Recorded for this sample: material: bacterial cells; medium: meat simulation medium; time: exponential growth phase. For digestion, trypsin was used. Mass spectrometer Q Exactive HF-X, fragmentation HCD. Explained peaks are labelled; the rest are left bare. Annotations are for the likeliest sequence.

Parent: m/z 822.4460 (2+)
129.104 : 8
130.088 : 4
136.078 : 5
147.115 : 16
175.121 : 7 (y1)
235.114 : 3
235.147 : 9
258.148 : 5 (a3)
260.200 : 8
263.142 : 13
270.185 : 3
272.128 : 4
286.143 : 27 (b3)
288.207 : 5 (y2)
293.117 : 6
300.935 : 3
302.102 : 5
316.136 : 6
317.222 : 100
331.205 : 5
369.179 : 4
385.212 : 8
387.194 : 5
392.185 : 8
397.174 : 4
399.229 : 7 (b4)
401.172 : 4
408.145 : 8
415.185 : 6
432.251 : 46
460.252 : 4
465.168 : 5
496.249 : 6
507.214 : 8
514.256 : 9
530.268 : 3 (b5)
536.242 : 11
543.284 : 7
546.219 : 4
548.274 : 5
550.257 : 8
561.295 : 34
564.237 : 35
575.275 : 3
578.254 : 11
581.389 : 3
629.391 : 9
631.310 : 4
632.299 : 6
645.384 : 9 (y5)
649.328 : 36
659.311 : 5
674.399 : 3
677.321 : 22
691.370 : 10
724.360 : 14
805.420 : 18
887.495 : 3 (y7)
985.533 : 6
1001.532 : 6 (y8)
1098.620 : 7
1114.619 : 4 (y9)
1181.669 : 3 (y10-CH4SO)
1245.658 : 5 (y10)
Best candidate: DGLLMLNNQPLM[Oxidation]IR (prob. 85%)
Modified residues: oxidation on M12
Chemical formula: C70H122N20O21S2
Theoretical neutral mass: 1642.8535 Da
Precursor mass error: +14.6 ppm
Explained intensity: 13%
Order not shown by the fragments: D1-L3, N8-Q9, P10-M12